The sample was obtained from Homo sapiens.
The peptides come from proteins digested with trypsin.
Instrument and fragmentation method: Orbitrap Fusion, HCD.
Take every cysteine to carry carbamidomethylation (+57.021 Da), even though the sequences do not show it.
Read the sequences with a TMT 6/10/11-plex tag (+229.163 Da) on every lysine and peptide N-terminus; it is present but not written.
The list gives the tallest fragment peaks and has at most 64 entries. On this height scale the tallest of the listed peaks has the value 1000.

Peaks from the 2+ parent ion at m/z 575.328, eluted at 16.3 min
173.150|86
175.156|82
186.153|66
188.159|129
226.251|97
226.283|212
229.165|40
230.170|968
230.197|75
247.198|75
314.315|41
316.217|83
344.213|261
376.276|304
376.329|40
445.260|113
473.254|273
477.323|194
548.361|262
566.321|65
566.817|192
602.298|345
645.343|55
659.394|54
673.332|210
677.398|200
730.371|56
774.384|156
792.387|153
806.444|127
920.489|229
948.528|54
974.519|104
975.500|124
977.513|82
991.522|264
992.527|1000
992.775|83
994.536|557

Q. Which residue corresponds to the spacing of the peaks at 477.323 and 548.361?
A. Gap of 71.038 observed, consistent with residue mass 71.037 for alanine (A).

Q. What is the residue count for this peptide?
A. 7 residues long.

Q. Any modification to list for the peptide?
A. Yes, this peptide has deamidation on N3.

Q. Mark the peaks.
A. 376.276 -> y1, 477.323 -> y2, 548.361 -> y3, 677.398 -> y4, 473.254 -> b3, 602.298 -> b4, 673.332 -> b5, 774.384 -> b6, 659.394 -> y4-18, 445.260 -> a3, 645.343 -> a5, 566.321 -> precursor-18^2, 566.817 -> precursor-17^2, 230.170 -> cleaved tag

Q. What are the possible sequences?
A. GAN[Deamidated]EATK
Probability: 95%

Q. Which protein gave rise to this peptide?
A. NHP2-like protein 1 (SNU13, P55769), residues 38 to 44.

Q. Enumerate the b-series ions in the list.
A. b3, b4, b5 and b6.

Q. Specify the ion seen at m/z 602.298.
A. m/z 602.298 = b4; the first 4 residues (GANE), charge 1+.